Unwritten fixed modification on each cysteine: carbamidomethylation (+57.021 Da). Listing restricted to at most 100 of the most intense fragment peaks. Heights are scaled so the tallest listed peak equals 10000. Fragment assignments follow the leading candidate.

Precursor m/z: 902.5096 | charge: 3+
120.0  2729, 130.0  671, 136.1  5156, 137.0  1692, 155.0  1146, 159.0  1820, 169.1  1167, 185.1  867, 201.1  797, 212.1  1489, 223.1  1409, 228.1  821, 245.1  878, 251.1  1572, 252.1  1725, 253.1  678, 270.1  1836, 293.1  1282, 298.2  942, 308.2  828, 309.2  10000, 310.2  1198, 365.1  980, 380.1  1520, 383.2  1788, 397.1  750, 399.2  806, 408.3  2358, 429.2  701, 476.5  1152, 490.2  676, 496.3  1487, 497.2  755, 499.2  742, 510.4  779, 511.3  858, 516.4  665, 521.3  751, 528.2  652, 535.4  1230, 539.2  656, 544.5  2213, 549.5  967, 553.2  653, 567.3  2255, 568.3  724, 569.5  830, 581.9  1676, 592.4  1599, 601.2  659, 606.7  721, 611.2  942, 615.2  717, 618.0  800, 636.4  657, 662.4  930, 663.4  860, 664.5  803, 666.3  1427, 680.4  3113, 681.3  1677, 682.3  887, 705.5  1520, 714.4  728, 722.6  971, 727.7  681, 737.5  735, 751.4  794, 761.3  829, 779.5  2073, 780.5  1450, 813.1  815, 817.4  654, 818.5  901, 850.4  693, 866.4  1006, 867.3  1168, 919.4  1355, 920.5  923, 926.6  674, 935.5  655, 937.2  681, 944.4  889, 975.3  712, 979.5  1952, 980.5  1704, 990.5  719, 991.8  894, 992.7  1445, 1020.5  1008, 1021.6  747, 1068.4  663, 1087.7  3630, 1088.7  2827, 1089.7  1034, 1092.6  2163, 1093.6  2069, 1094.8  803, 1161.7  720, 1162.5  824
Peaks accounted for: [(120.0, "imm(F)"), (136.1, "imm(Y)"), (155.0, "y1"), (159.0, "imm(W)"), (212.1, "y2"), (298.2, "b3-H2O"), (309.2, "y3"), (408.3, "y4"), (429.2, "b4"), (490.2, "b8++"), (521.3, "y5"), (544.5, "y11++"), (592.4, "y6"), (618.0, "y12++"), (662.4, "b6-H2O"), (680.4, "b6"), (681.3, "b6 M+1"), (705.5, "y7"), (818.5, "y8"), (866.4, "b7"), (935.5, "b16-H2O++"), (944.4, "b16++"), (979.5, "b8"), (990.5, "y10"), (1087.7, "y11"), (1088.7, "y11 M+1"), (1092.6, "b9"), (1161.7, "b10-H2O")]
Interpretation: TTILHNWLLSYEFPATLIALVPGK(+8.01) (very strong, 99%)
Calculated monoisotopic mass: 2704.5084 Da
Share of listed intensity explained: 43%
Cleavages seen: 16 of 23
Measured neutral mass: 2704.507 Da
Residues whose order the peaks leave open: T1-L4, H5-N6, S10-E12, A15-T16

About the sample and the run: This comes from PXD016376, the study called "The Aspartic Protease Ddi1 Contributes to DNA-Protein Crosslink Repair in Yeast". The material is from Saccharomyces cerevisiae. Chromatin pellets in 8 M urea, reduced/alkylated, Benzonase plus LysC then trypsin digestion, C18 desalting; 50 cm C18 nano-LC (nLC1000) on Orbitrap Fusion, HCD/EThcD fragmentation, ion-trap MS/MS, SILAC quantification. Sample conditions: material: chromatin fraction. The digestion used trypsin. Instrument: Orbitrap Fusion (fragmentation by HCD). The fragment scans are low resolution (about ±0.5 m/z).